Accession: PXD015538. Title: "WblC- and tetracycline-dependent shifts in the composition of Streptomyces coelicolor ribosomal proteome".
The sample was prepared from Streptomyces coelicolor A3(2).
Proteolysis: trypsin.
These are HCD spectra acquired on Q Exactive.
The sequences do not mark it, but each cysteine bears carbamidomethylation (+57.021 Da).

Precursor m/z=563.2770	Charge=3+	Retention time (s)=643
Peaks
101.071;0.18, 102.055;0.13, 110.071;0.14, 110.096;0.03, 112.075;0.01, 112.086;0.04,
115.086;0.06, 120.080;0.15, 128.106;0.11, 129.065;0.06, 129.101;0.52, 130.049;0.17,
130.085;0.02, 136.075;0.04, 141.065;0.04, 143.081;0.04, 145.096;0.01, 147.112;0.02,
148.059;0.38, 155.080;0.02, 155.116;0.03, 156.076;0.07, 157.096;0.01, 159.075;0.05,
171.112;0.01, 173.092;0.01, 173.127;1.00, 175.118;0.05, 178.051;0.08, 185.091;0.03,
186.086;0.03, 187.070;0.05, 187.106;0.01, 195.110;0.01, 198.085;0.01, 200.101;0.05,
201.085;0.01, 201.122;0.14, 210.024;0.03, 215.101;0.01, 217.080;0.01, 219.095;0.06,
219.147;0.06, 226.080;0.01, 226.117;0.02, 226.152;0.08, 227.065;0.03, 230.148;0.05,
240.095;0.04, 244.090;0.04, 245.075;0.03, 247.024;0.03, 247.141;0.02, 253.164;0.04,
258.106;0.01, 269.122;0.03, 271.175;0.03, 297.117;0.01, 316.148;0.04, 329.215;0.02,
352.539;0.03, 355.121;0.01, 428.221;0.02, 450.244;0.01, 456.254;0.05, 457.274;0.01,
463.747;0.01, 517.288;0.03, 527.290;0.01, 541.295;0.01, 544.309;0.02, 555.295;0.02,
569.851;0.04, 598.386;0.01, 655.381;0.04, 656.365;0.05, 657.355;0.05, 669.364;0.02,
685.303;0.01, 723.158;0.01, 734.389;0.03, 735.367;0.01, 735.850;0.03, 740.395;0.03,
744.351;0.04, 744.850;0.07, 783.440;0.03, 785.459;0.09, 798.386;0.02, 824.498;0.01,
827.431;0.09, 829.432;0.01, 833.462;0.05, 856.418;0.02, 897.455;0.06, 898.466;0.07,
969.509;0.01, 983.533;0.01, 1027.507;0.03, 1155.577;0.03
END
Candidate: TVDALRAKQDEQGGAE
ID confidence: probable, 90%
PTMs: none | Formula: C68H114N22O28 | Mass error: -4.8 ppm | Matched intensity: 42% | Protein: Large ribosomal subunit protein uL10 (rplJ, P41103) | Residues: 161-176 | Protein's organism: Streptomyces coelicolor | Residues the ladder does not order: T1-V2, A4-R6, A7-G14
Assigned peaks:
101.071 → imm Q
102.055 → imm E
112.086 → imm R-NH3
130.049 → y(1)-H2O
148.059 → y(1)
173.127 → a(2)
186.086 → int(GGA)
201.085 → y(2)-H2O
201.122 → b(2)
219.095 → y(2)
258.106 → y(3)-H2O
316.148 → b(3)
456.254 → int(DALR)
656.365 → b(6)
735.367 → b(14)++
744.351 → y(14)++
744.850 → y(14)++ isotope